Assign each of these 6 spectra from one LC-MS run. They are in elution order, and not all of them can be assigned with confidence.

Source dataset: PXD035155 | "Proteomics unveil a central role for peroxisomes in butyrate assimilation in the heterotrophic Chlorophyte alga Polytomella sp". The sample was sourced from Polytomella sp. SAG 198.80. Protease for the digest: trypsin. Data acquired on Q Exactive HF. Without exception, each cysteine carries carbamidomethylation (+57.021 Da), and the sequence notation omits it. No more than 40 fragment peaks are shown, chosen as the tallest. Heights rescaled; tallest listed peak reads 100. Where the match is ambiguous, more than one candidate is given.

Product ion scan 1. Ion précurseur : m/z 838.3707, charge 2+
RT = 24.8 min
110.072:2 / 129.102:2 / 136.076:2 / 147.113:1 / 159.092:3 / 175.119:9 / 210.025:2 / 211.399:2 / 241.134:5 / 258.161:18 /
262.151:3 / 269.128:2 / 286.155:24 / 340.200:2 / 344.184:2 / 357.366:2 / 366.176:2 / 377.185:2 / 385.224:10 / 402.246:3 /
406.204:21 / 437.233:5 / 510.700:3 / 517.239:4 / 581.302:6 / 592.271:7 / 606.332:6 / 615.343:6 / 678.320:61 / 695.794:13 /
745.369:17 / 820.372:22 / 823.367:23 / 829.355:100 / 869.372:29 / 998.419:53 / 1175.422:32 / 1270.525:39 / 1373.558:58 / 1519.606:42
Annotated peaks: 829.355 = precursor-H2O++ | 678.320 = b6+ | 1373.558 = y13-NH3+ | 998.419 = y9+ | 1270.525 = b11+ | 1175.422 = y11-NH3+ | 869.372 = y8+ | 286.155 = b2+ | 406.204 = y4+ | 258.161 = a2+ | 695.794 = y13++ | 385.224 = b3+ | 175.119 = y1+ | 592.271 = y6+ | 517.239 = y5-H2O+ | 159.092 = immonium W | 262.151 = y2+ | 136.076 = immonium Y
Rank 1: WVVVGDENYGEGSSR with a sodium ion in place of a proton (+21.982 Da) (unlocalised) (90%)

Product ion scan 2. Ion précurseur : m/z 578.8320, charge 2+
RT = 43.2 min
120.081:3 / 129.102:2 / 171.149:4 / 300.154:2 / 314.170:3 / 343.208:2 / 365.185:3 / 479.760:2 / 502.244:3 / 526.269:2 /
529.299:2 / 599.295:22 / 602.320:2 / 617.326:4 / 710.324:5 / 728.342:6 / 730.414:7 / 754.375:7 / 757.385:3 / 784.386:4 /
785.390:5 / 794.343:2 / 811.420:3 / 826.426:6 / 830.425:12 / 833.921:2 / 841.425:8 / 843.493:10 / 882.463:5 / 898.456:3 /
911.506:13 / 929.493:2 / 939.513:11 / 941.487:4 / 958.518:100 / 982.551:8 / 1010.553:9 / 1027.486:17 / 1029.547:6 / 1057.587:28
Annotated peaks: no ion series assigned
Rank 1: not identified

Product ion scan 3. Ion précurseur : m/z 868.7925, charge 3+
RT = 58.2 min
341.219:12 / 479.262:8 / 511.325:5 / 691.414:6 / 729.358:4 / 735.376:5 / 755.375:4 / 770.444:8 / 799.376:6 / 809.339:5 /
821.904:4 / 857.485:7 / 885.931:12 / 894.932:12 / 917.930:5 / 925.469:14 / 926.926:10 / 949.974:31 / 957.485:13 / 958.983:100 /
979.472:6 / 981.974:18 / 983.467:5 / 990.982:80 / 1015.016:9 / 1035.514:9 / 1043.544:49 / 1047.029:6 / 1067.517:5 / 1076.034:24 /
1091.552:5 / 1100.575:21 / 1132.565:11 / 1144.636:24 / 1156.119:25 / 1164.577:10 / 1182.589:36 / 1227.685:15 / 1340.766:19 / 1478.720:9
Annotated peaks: 958.983 = y19-CH4SO++ | 990.982 = y19++ | 1182.589 = y10+ | 1076.034 = y21++ | 1100.575 = y22-CH4SO++ | 981.974 = y19-H2O++ | 341.219 = b3+ | 1132.565 = y22++ | 1164.577 = y10-H2O+ | 479.262 = y4+ | 691.414 = y6+ | 1067.517 = y9-H2O+ | 511.325 = b5+
Rank 1: LVQIGIPGGGAVM[Oxidation]NVPLQDLVFGQK with a potassium ion in place of a proton (+37.956 Da) (unlocalised) (35%) / other (65%)

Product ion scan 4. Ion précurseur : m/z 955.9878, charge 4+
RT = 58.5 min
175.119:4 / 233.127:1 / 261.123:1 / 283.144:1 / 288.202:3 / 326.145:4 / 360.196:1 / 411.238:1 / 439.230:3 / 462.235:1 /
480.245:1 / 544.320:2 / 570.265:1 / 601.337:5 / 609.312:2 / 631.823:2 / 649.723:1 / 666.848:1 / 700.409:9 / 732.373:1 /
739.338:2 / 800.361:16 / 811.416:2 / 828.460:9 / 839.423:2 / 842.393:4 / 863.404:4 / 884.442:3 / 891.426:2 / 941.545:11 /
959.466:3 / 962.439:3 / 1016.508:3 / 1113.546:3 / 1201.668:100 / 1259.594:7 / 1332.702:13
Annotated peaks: 1201.668 = y11+ | 1332.702 = y12+ | 941.545 = y9+ | 828.460 = y8+ | 700.409 = y7+ | 601.337 = y11++ | 175.119 = y1+ | 326.145 = internal PNN | 842.393 = b16++ | 1016.508 = b20-H2O++ | 439.230 = internal IPNN | 544.320 = y5+ | 261.123 = internal PY | 570.265 = internal PNNLM | 283.144 = a2+ | 666.848 = y12++ | 462.235 = internal YIQG | 360.196 = y3+ | 233.127 = internal PY-CO
Rank 1: YFNPIGAHPSGEIGENPVGIPNNLMPYIQGVALGQR via the M+1 peak (75%) / YFNPIGAHPSGEIGENPVGIPN[Deamidated]NLMPYIQGVALGQR (5%) / other (20%)
Either deamidation, or the instrument picked a heavier isotope.

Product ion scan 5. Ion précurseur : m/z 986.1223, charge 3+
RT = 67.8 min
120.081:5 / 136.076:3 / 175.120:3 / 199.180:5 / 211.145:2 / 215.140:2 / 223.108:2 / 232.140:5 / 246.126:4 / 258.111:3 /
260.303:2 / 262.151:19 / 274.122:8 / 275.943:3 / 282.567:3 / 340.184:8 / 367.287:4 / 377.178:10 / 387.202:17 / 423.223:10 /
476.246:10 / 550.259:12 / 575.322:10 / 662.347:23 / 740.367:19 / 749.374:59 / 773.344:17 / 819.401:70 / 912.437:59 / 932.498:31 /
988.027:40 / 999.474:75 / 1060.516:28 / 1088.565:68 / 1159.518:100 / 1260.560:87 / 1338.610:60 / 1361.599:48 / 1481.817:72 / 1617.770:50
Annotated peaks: 1159.518 = y10+ | 1260.560 = y11+ | 999.474 = y9+ | 912.437 = y8+ | 749.374 = y7+ | 1361.599 = y12+ | 1060.516 = b10+ | 662.347 = y6+ | 262.151 = y2+ | 476.246 = y4+ | 377.178 = y3+ | 575.322 = y5+ | 120.081 = immonium F | 175.120 = y1+ | 136.076 = immonium Y
Rank 1: GILGFTDEQVVSSDFTTCSYSSVVDSR (75%) / other (25%)

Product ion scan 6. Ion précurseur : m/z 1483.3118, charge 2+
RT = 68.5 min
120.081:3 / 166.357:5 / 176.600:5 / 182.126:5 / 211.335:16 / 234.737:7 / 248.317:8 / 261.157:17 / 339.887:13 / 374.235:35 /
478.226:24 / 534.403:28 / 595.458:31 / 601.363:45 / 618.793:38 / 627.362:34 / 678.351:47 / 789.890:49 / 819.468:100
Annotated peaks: 819.468 = y7+ | 678.351 = b7+ | 601.363 = y5+ | 374.235 = y3+ | 478.226 = b5+ | 261.157 = y2+ | 120.081 = immonium F
Rank 1: FASTAVTLGYILFWYALNIAFNLLNK via the M+2 peak (60%) / other (40%)